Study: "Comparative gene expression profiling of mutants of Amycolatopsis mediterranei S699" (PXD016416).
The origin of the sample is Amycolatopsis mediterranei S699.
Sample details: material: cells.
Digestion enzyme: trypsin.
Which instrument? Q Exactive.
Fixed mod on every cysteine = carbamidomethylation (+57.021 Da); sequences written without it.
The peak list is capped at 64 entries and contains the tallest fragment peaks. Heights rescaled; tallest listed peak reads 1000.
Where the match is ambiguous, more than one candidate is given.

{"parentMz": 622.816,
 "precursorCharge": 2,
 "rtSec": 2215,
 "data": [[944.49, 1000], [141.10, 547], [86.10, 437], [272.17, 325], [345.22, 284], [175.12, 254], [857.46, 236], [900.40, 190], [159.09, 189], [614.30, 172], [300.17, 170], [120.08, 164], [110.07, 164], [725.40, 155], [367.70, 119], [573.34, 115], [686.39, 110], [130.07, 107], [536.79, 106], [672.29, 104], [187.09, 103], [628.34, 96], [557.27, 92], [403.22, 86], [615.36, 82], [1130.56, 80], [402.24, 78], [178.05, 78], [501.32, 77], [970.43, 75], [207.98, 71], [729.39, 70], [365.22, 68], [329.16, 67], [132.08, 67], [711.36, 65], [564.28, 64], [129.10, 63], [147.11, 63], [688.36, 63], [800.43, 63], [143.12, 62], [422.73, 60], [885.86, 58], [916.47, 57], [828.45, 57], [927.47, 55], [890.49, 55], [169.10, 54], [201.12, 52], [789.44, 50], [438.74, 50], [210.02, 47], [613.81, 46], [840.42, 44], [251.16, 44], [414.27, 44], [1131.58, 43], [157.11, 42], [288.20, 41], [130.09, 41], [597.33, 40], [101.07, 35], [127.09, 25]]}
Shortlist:
1) RGDLDDLDGLR, 99%
Backbone bonds with an ion: 6 of 10
Organism: Amycolatopsis mediterranei
Residues whose order the peaks leave open: R1-D3, L4-D5, L7-D8
Assigned peaks: 175.12 y1 +R; 288.20 y2 +L; 345.22 y3 +G; 573.34 y5 +LD; 688.36 y6 +D; 916.47 y8 +LD; 329.16 b3 +RGD; 557.27 b5 +LD; 672.29 b6 +D; 900.40 b8 +LD; 157.11 y1-H2O; 613.81 p-H2O++; 614.30 p-NH3++; 86.10 imm L/I
Looks chimeric with: IWSGNANVNLR [z=2] - 300.17 b2; 402.24 y3; 615.36 y5; 686.39 y6; 800.43 y7; 857.46 y8; 944.49 y9; 1130.56 y10